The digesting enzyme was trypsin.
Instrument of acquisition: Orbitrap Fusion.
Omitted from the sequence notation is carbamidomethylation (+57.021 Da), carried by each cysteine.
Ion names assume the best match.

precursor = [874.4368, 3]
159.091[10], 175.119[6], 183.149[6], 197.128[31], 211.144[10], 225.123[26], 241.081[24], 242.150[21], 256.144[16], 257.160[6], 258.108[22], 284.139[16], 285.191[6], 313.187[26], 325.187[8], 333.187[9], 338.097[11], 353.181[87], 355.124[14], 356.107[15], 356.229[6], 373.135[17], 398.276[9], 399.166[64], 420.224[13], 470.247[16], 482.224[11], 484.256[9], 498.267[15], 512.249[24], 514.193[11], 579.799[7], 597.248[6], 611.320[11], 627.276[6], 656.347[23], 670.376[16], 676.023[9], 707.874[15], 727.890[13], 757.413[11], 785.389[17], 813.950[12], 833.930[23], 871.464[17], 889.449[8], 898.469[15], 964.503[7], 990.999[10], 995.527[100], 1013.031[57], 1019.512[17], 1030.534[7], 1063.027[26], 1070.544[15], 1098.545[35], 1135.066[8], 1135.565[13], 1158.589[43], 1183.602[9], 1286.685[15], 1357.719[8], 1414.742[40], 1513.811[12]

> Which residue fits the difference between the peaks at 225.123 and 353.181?
A difference of 128.058 is observed; it matches glutamine (Q), residue mass 128.059.

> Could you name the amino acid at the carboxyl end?
R (arginine).

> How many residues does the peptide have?
A total of 23 residues.

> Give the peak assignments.
mz,ion
995.527,y9+
353.181,b3+
399.166,internal-DPW
1013.031,y18++
1158.589,y10+
1414.742,y13+
197.128,a2+
225.123,b2+
512.249,internal-PWDL
656.347,y6+
258.108,internal-QE
242.150,internal-LQ
785.389,y7+
871.464,y16++
373.135,internal-QED
284.139,internal-PW
470.247,y4+
256.144,internal-PW-CO
498.267,y9++
1286.685,y11+
898.469,y8+
707.874,y13++
1070.544,y19++
355.124,internal-QED-H2O
1135.565,y20++ M+1
420.224,internal-GAKY
813.950,y15++
1513.811,y14+
757.413,y14++
611.320,internal-PWDLV
482.224,b4+
514.193,internal-DPWD
159.091,immonium W
211.144,internal-PL
333.187,y3+
325.187,a3+
1135.066,y20++
1357.719,y12+
579.799,y10++
964.503,y17++
356.229,internal-VGAK
175.119,y1+
183.149,internal-PL-CO
257.160,internal-GAK
597.248,b5+

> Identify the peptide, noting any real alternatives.
[-17.0265]-QLQEDPWDLVGAKYPLESVHTGR
Conf.: confident, 99%
Other candidates: none

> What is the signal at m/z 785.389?
m/z 785.389: y7+, the last 7 residues (ESVHTGR), charge 1+.